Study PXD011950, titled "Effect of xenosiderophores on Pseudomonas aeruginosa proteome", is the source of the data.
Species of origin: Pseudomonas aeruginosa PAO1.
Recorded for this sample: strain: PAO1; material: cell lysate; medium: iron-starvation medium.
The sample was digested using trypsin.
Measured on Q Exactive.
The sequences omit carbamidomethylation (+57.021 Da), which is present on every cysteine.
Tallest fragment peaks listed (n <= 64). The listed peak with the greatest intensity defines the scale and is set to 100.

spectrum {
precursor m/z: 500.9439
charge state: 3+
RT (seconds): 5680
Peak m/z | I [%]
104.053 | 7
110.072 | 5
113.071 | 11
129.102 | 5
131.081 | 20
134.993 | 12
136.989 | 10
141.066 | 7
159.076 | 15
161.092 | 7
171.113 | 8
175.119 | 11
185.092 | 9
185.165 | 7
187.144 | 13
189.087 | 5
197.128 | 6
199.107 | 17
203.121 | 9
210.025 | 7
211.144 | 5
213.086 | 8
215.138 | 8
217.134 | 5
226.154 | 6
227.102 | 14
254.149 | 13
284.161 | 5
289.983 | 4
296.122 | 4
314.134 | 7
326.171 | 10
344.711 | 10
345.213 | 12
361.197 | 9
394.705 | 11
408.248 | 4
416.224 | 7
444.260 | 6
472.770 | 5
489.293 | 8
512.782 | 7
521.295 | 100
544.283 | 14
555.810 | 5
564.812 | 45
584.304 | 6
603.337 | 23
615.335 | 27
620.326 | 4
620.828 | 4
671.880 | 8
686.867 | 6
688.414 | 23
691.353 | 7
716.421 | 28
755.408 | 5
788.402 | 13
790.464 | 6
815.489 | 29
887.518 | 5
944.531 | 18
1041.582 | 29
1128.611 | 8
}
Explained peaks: 131.081 (a2); 141.066 (b2-H2O); 159.076 (b2); 161.092 (internal-TS-CO); 175.119 (y1); 185.092 (internal-SP); 187.144 (internal-TL-CO); 189.087 (internal-TS); 197.128 (internal-TL-H2O); 199.107 (internal-PE-CO); 215.138 (internal-TL); 227.102 (internal-PE); 254.149 (b3-H2O); 296.122 (internal-SPE-H2O); 314.134 (internal-SPE); 326.171 (internal-PEV); 361.197 (y2); 408.248 (y6(2+)); 472.770 (y7(2+)); 489.293 (y3); 512.782 (y8-NH3(2+)); 521.295 (y8(2+)); 555.810 (y9-H2O(2+)); 564.812 (y9(2+)); 603.337 (y4); 615.335 (y10(2+)); 671.880 (y11(2+)); 716.421 (y5); 815.489 (y6); 944.531 (y7); 1041.582 (y8); 1128.611 (y9)
Interpretation: GTLTSPEVLNKWR, probability 99%
Monoisotopic mass: 1499.8096 Da
Error: +0.2 ppm
Bonds covered: 11 of 12
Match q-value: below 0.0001
From protein: Probable binding protein component of ABC transporter (PA2204, Q9I1R3)
Measured neutral mass: 1499.810 Da
Residues whose order the peaks leave open: G1-T2